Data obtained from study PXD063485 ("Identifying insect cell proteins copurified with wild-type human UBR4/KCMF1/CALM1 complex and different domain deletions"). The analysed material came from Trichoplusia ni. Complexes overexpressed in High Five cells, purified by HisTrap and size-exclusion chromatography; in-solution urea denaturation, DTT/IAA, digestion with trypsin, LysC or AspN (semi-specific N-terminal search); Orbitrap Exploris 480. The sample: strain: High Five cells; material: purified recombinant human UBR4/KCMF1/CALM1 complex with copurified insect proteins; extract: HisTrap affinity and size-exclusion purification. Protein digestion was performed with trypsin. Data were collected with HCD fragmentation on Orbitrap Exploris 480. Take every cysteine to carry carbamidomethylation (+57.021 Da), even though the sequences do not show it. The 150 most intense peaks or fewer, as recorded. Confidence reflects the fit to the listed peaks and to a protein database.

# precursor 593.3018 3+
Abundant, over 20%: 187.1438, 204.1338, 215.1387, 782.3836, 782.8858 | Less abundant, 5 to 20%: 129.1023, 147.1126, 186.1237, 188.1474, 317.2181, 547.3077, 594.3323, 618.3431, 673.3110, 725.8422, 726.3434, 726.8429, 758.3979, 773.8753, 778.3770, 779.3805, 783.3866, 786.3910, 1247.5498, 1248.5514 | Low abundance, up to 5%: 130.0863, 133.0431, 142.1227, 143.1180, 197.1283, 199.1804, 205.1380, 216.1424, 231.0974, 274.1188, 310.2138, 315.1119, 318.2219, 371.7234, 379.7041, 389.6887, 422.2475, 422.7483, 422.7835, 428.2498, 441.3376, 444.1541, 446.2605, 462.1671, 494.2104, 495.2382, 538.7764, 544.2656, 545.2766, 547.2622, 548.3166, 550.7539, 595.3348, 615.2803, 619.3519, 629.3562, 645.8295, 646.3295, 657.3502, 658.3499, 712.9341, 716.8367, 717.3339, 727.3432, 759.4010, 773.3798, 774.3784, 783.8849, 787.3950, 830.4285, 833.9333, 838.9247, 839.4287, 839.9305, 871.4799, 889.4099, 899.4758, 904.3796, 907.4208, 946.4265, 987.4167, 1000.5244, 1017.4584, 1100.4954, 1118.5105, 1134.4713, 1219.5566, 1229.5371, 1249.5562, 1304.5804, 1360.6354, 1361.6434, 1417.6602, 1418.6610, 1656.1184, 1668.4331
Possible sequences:
1. TLICRNLECATELGK (secure, 99%)
PTMs: only the fixed ones
Molecular formula: C73H128N22O25S2
Calculated monoisotopic mass: 1776.8862 Da
Precursor error: -1.5 ppm
Explained intensity: 77%
Backbone bonds with an ion: 13 of 14
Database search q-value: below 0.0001
Measured neutral mass: 1776.884 Da
Residues the ladder does not order: R5-N6
Peak labels: 147.1126: y1, 204.1338: y2, 317.2181: y3, 446.2605: y4, 547.3077: y5, 618.3431: y6, 778.3770: y7, 389.6887: y7(2+), 907.4208: y8, 645.8295: y11(2+), 725.8422: y12(2+), 782.3836: y13(2+), 838.9247: y14(2+), 215.1387: b2, 758.3979: b6, 379.7041: b6(2+), 871.4799: b7, 1000.5244: b8, 129.1023: y1-H2O, 130.0863: y1-NH3, 186.1237: y2-H2O, 428.2498: y4-H2O, 889.4099: y8-H2O, 716.8367: y12-H2O(2+), 717.3339: y12-NH3(2+), 773.3798: y13-H2O(2+), 773.8753: y13-NH3(2+), 197.1283: b2-H2O, 310.2138: b3-H2O, 187.1438: a2, 231.0974: internal TE, 462.1671: internal ECAT, 544.2656: internal ICRN, 133.0431: immonium C(cam), 188.1474: a2 iso1, 205.1380: y2 iso1, 216.1424: b2 iso1, 318.2219: y3 iso1, 619.3519: y6 iso1, 646.3295: y11(2+) iso1, 726.3434: y12(2+) iso1, 726.8429: y12(2+) iso2, 727.3432: y12(2+) iso3, 759.4010: b6 iso1, 774.3784: y13-NH3(2+) iso1, 779.3805: y7 iso1, 782.8858: y13(2+) iso1, 783.3866: y13(2+) iso2, 783.8849: y13(2+) iso3, 839.4287: y14(2+) iso1, 839.9305: y14(2+) iso2